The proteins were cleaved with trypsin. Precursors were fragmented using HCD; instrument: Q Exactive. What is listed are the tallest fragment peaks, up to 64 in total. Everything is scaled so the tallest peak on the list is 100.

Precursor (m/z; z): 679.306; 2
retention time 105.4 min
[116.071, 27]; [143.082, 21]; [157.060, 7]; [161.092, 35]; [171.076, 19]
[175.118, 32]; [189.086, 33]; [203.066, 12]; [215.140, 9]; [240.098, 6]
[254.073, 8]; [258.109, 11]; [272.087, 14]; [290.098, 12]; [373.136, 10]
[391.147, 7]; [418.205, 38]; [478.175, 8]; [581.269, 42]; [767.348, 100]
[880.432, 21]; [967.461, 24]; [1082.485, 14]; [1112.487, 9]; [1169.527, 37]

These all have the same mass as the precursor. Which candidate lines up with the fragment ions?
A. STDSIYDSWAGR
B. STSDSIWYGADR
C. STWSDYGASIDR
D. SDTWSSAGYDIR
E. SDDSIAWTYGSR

STSDSIWYGADR, candidate B.

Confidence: confident, 99%
Explained peaks: 161.092 is a2 | 171.076 is b2-H2O | 175.118 is y1 | 189.086 is b2 | 203.066 is int SD | 258.109 is b3-H2O | 272.087 is int SDS-H2O | 290.098 is int SDS | 373.136 is b4-H2O | 391.147 is b4 | 418.205 is y4 | 478.175 is b5 | 581.269 is y5 | 767.348 is y6 | 880.432 is y7 | 967.461 is y8 | 1082.485 is y9 | 1169.527 is y10